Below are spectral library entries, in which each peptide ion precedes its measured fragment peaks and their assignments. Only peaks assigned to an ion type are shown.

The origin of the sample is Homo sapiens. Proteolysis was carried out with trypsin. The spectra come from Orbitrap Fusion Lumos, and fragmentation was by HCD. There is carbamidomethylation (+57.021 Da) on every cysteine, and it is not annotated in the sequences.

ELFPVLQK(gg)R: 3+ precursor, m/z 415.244
120.080 100 F immonium
169.133 52 int PV-CO
175.118 13 y1
197.128 43 int PV
215.138 31 a2
217.132 6 int FP-CO
225.122 5 b2-H2O
243.134 8 b2
245.127 7 int FP
310.213 5 int PVL
400.232 3 y2-NH3
417.256 12 y2
427.765 27 y6++
528.291 6 y3-NH3
545.316 35 y3
641.372 5 y4-NH3
658.400 89 y4
757.468 35 y5
854.521 7 y6
How sure: very high, 99%